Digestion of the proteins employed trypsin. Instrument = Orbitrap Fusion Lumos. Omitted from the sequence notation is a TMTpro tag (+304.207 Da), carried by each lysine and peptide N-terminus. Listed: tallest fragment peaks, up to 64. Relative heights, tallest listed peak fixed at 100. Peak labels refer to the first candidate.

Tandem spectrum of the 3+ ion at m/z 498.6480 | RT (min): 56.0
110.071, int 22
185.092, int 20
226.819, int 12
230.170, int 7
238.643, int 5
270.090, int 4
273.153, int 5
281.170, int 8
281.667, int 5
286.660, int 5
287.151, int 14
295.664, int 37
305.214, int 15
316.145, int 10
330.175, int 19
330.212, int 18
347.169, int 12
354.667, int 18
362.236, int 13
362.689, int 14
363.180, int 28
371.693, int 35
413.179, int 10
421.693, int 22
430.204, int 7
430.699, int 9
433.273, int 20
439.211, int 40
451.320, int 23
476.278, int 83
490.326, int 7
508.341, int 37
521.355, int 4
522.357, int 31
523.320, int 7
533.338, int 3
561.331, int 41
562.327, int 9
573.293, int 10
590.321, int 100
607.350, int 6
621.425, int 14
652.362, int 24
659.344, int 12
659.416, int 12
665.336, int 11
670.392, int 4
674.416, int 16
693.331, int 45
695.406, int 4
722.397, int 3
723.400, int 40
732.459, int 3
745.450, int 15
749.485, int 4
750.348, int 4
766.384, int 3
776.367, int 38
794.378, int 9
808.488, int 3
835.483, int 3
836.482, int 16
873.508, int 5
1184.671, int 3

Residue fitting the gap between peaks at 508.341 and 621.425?
The gap is 113.084, which matches leucine or isoleucine (L/I), residue mass 113.084.

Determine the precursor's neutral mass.
The neutral mass is 1492.922 Da, from (m/z − 1.00728) × 3.

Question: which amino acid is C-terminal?
Lysine, K.

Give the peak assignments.
intact tag 305.21, b1 433.27, y1 451.32, y2 508.34, a2 533.34, b2 561.33, y3 621.43, b3 674.42, y4-17 732.46, b4 745.45, y4 749.49, b5 873.51

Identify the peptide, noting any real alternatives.
QQLAQLGK
Est. probability: 0.99
Probable second peptide in the scan: FAEAIHAK [z=3] - y2 522.36, b2 523.32, b3 652.36, y3 659.42, b4 723.40, b5 836.48